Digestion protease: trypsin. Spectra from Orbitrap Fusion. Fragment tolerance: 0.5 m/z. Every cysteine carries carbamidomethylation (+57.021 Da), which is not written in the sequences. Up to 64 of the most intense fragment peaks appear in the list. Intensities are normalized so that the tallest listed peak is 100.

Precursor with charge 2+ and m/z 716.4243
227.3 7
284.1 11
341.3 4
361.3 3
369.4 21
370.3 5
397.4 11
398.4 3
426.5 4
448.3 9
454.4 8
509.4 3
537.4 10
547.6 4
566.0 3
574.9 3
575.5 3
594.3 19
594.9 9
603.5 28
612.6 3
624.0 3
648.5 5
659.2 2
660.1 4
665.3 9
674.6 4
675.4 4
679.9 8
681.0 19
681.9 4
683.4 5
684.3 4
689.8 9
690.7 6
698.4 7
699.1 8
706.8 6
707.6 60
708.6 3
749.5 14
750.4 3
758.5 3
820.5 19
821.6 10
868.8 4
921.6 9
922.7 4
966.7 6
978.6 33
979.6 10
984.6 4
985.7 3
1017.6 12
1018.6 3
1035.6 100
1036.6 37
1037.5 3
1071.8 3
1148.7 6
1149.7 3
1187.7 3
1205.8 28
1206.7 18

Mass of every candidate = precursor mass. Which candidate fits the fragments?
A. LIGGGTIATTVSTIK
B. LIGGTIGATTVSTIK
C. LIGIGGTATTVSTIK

Answer: C
Matched ions (b and y): 19 for A, 18 for B and 22 for C.

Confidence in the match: 0.99
Interpreted peaks: 227.3 (b(2)), 284.1 (b(3)), 361.3 (y(3)), 369.4 (a(4)), 397.4 (b(4)), 398.4 (b(4) isotope), 448.3 (y(4)), 454.4 (b(5)), 574.9 (y(12)(2+)), 594.3 (b(7)-18 or y(13)-18(2+)), 603.5 (y(13)(2+)), 612.6 (b(7)), 648.5 (y(6)), 683.4 (b(8)), 707.6 (prec-18(2+)), 749.5 (y(7)), 750.4 (y(7) isotope), 820.5 (y(8)), 821.6 (y(8) isotope), 921.6 (y(9)), 922.7 (y(9) isotope), 966.7 (b(11)-18), 978.6 (y(10)), 979.6 (y(10) isotope), 984.6 (b(11)), 985.7 (b(11) isotope), 1017.6 (y(11)-18), 1035.6 (y(11)), 1036.6 (y(11) isotope), 1148.7 (y(12)), 1149.7 (y(12) isotope), 1187.7 (y(13)-18), 1205.8 (y(13)), 1206.7 (y(13) isotope)